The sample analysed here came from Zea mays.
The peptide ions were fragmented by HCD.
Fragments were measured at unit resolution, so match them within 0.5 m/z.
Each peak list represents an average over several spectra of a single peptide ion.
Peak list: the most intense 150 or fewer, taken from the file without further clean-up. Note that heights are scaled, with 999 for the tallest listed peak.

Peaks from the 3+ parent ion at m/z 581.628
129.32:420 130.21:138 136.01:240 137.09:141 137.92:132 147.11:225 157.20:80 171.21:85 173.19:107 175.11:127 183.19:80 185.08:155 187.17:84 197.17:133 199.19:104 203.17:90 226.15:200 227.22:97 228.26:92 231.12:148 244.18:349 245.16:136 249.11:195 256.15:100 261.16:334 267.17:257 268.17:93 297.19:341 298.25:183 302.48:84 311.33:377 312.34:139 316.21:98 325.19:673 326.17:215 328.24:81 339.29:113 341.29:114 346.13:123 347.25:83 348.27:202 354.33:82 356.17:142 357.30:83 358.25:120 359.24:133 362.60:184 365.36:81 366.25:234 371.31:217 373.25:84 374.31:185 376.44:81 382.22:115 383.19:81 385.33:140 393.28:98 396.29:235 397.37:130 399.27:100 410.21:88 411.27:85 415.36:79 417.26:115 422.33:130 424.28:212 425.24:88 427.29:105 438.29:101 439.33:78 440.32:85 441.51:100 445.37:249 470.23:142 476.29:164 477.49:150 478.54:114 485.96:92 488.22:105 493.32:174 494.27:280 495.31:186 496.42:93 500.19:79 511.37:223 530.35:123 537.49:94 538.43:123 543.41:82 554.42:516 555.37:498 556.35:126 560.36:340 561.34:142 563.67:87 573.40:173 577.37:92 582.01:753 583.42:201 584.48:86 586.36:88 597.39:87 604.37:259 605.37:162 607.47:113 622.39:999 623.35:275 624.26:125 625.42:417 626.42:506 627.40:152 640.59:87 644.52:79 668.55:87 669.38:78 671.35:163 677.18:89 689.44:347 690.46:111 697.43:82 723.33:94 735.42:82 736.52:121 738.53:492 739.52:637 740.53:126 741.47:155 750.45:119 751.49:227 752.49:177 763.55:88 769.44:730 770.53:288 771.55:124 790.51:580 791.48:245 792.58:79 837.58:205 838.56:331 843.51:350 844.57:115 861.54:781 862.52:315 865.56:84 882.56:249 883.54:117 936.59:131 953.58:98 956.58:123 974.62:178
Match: EHVQQFLATEDALNK
How sure: 99%
Formula: C76H119N21O26 | Calculated mass: 1741.8635 Da | Share of listed intensity explained: 30% | Bonds covered: 13 of 14 | Order not shown by the fragments: E1-H2
Explained peaks: 147.11 y1, 261.16 y2, 267.17 b2, 348.27 b3-H2O, 366.25 b3, 374.31 y3, 445.37 y4, 476.29 b4-H2O, 494.27 b4, 560.36 y5, 604.37 b5-H2O, 622.39 b5, 623.35 b5 isotope, 625.42 y11++, 689.44 y6, 690.46 y6 isotope, 769.44 b6, 770.53 b6 isotope, 790.51 y7, 791.48 y7 isotope, 861.54 y8, 862.52 y8 isotope, 882.56 b7, 883.54 b7 isotope, 953.58 b8, 974.62 y9